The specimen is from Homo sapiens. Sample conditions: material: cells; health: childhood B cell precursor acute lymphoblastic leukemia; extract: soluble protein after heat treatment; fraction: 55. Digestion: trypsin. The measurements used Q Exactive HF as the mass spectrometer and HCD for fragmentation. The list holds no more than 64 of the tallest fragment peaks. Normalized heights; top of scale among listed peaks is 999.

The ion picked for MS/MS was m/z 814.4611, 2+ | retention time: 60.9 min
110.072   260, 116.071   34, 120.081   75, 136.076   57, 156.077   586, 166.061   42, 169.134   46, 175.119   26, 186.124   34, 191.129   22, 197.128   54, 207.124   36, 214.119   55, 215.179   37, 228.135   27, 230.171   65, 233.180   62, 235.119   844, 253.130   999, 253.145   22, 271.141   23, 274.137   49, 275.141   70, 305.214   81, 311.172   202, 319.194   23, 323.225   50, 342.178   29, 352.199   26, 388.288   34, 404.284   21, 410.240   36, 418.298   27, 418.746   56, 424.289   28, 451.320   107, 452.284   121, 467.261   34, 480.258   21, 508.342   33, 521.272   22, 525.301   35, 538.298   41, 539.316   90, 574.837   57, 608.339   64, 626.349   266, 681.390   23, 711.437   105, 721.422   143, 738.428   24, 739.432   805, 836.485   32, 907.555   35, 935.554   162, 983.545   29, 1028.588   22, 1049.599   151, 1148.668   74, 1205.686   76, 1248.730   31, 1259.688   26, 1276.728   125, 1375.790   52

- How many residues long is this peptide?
  The peptide is 13 residues long.

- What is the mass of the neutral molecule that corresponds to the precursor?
  The calculation (m/z − 1.00728) × 2 returns 1626.908 Da.

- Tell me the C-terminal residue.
  Histidine [H].

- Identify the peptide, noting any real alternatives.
  (+304.21)-FSSLPVNVGAVPH
Estimated confidence: 99%

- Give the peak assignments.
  {"110.072": "imm. H", "120.081": "imm. F", "156.077": "y1", "169.134": "int. PV-CO", "186.124": "int. VN-CO", "197.128": "int. PV", "214.119": "int. VN", "228.135": "int. VGA", "235.119": "y2-H2O", "253.130": "y2", "271.141": "int. NVG", "305.214": "whole tag", "311.172": "int. PVN", "342.178": "int. NVGA", "352.199": "y3", "410.240": "int. PVNV", "424.289": "a1", "452.284": "b1", "467.261": "int. PVNVG", "480.258": "y5", "538.298": "int. PVNVGA", "539.316": "b2", "608.339": "b3-H2O", "626.349": "b3", "711.437": "a4", "721.422": "b4-H2O", "739.432": "b4", "836.485": "b5", "907.555": "a6", "935.554": "b6", "1049.599": "b7", "1148.668": "b8", "1205.686": "b9", "1248.730": "a10", "1259.688": "b10-NH3", "1276.728": "b10", "1375.790": "b11"}

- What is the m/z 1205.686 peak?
  The identity of the m/z 1205.686 peak is b9: the first 9 residues (FSSLPVNVG), charge 1+.

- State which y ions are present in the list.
  y1, y2, y3 and y5.